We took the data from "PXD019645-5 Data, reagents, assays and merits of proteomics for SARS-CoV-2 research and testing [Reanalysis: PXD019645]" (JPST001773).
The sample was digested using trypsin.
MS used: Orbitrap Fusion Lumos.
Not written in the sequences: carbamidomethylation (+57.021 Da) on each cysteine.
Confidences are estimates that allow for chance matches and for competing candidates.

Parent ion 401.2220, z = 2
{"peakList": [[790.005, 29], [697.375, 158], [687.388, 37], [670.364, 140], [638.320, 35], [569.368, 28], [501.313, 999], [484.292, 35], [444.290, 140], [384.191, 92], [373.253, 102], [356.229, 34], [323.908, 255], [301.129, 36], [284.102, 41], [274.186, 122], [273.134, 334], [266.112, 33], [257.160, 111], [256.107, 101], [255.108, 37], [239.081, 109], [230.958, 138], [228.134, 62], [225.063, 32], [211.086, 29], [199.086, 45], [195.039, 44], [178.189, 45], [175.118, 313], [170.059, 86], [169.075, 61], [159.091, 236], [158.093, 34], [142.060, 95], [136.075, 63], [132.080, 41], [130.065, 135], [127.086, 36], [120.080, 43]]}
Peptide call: NWGAVVR
Confidence in the match: 99%
PTMs: none
Elemental formula: C36H56N12O9
Monoisotopic mass: 800.4293 Da
Precursor error: +0.2 ppm
Intensity explained: 60%
Bonds covered: 6 of 6
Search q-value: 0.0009
Precursor neutral mass: 800.429 Da
Residues the ladder does not order: none
Matched peaks:
y1 +R 175.118
y2 +V 274.186
y3 +V 373.253
y4 +A 444.290
y5 +G 501.313
y6 +W 687.388
b2 +NW 301.129
y1-NH3 158.093
y2-NH3 257.160
y3-NH3 356.229
y6-NH3 670.364
b2-NH3 284.102
a2 273.134
int GAV 228.134
W immonium 159.091